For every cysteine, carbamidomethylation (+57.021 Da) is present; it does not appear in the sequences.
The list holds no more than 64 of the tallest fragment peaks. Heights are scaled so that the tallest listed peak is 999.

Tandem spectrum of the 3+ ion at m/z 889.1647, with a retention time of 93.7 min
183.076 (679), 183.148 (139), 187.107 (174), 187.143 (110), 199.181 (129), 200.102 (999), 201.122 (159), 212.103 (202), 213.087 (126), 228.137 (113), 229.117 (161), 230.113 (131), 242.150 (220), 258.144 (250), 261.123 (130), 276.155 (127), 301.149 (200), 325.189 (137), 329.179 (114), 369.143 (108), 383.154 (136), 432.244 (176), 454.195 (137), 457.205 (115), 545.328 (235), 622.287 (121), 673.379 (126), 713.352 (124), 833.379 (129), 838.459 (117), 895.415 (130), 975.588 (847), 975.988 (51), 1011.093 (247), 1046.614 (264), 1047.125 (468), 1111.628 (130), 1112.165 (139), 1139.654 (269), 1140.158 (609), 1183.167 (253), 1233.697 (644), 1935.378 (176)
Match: AQTSGEAAPILERLETVLLQLGVEK, high, 90%
Molecular formula: C117H201N31O39; Calculated monoisotopic mass: 2664.4698 Da; Matched intensity: 72%; Cleavages seen: 10 of 24; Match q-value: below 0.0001; Protein: CHORD domain-containing protein (PTTT1_LOCUS38897, A0A8J9TTU7); Location: 226-250; Organism: Phaeodactylum tricornutum
Fragment matches:
m/z 183.076: b(2)-NH3
m/z 200.102: b(2)
m/z 201.122: internal TV
m/z 212.103: internal QT-H2O
m/z 229.117: internal VE
m/z 230.113: internal QT
m/z 242.150: internal LQ
m/z 258.144: y(2)-H2O
m/z 276.155: y(2)
m/z 301.149: b(3)
m/z 432.244: y(4)
m/z 545.328: y(5)
m/z 673.379: y(6)
m/z 975.588: y(17)^2
m/z 1011.093: y(18)^2
m/z 1046.614: y(19)^2
m/z 1047.125: y(19)^2 M+1
m/z 1139.654: y(21)^2
m/z 1140.158: y(21)^2 M+1
m/z 1183.167: y(22)^2
m/z 1233.697: y(23)^2

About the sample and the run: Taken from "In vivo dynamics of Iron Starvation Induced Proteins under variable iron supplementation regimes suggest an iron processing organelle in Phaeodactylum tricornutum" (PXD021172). Organism(s): Phaeodactylum tricornutum. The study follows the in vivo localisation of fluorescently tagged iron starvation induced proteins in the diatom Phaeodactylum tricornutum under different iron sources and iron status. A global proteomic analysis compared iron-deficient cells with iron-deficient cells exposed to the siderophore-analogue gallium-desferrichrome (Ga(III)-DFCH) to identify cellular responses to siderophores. The sample: material: cells. Proteins were proteolysed with trypsin. Instrument: Q Exactive Plus.